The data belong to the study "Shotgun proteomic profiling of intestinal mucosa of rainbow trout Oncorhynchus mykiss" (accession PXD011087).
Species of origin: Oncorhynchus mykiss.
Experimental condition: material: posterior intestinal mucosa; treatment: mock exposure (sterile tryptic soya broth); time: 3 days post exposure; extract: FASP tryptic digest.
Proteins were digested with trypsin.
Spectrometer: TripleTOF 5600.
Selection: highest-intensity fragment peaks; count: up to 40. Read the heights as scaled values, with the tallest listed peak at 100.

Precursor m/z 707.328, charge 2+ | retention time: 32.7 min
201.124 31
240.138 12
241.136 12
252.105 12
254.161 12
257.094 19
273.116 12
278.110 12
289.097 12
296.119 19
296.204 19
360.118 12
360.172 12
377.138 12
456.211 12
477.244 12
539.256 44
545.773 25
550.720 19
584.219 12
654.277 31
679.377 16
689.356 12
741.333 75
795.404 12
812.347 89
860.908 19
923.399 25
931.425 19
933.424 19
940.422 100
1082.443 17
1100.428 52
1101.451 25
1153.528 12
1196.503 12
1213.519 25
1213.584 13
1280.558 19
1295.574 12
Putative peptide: VTIC[Carbamidomethyl]QASDYNSR (almost certain)
Formula: C57H92N18O22S
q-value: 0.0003
Order not shown by the fragments: V1-T2, A6-S7, Y9-R12
Identified fragments:
mz,ion
201.12,b2+
278.11,internal-YN
289.10,internal-C[Carbamidomethyl]Q
539.26,y4+
550.72,y9++
654.28,y5+
812.35,y7+
923.40,y8-NH3+
940.42,y8+
1082.44,y9-H2O+
1100.43,y9+
1196.50,y10-NH3+
1213.52,y10+